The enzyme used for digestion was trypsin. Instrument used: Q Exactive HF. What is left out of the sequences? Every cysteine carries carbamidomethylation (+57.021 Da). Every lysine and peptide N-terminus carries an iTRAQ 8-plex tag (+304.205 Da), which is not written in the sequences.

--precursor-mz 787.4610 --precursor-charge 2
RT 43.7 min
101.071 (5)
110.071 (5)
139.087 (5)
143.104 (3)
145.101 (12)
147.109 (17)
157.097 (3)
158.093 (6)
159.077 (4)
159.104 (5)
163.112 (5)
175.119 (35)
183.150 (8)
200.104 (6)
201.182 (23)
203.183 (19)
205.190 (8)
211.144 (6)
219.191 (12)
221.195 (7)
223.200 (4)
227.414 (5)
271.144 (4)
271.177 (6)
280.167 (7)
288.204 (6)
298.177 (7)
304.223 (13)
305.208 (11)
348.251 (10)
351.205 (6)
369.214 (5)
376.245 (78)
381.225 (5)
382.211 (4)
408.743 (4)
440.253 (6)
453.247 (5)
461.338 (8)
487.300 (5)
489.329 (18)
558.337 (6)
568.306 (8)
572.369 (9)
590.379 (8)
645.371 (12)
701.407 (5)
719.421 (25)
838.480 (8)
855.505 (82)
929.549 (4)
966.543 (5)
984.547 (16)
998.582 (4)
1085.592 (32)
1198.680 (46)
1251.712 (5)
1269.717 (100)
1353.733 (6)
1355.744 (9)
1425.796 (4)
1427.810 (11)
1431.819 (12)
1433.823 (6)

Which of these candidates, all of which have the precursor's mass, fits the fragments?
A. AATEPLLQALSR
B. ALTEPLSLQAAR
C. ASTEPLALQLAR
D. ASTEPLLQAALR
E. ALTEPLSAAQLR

Final answer: E, ALTEPLSAAQLR. Compare the matched b and y ions: 3 for A, 12 for B, 4 for C, 5 for D and 14 for E.

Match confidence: 99%
What each peak is: 1269.717 b10-NH3; 855.505 y8; 376.245 b1; 1198.680 y11; 175.119 y1; 1085.592 y10; 719.421 b4; 489.329 b2; 984.547 y9; 645.371 y6; 348.251 a1; 572.369 b3-H2O; 183.150 PL-CO internal; 461.338 a2; 838.480 y8-NH3; 568.306 PLSAAQ internal; 590.379 b3; 298.177 PLS internal; 280.167 PLS-H2O internal; 558.337 y5; 158.093 y1-NH3; 200.104 AQ internal; 440.253 PLSAA internal; 211.144 PL internal; 288.204 y2; 271.177 y2-NH3; 369.214 PLSA internal; 101.071 Imm-Q; 487.300 y4; 966.543 y9-H2O; 701.407 b4-H2O; 998.582 b7-H2O; 159.077 SA internal; 929.549 b6